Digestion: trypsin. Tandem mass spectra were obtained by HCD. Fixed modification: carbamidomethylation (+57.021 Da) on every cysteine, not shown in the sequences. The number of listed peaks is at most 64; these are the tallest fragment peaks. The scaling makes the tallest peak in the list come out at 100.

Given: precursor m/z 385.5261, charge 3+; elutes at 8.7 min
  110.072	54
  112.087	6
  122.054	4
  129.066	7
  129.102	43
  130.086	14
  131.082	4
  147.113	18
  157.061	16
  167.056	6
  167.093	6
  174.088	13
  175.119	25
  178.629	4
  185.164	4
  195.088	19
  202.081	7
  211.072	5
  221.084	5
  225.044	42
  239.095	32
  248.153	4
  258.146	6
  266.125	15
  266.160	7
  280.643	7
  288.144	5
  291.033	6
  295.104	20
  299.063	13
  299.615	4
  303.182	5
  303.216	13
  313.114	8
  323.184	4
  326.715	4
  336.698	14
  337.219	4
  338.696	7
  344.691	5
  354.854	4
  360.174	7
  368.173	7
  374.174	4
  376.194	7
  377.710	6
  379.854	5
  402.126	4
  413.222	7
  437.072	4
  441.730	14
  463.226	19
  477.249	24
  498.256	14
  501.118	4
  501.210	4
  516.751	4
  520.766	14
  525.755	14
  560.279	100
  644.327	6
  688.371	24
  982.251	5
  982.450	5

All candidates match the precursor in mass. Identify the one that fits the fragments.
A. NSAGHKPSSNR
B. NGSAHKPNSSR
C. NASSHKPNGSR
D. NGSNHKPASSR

Answer A: NSAGHKPSSNR.

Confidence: near certain
Peak identities: 175.119 is y1 | 376.194 is y3 | 463.226 is y4 | 560.279 is y5 | 280.643 is y5++ | 688.371 is y6 | 344.691 is y6++ | 413.222 is y7++ | 441.730 is y8++ | 477.249 is y9++ | 520.766 is y10++ | 202.081 is b2 | 313.114 is b4-NH3 | 174.088 is a2 | 379.854 is p-NH3+++ | 129.066 is AG internal | 167.093 is GH-CO internal | 195.088 is GH internal | 266.125 is AGH internal | 266.160 is HK internal | 323.184 is GHK internal | 110.072 is immonium H | 112.087 is immonium R-NH3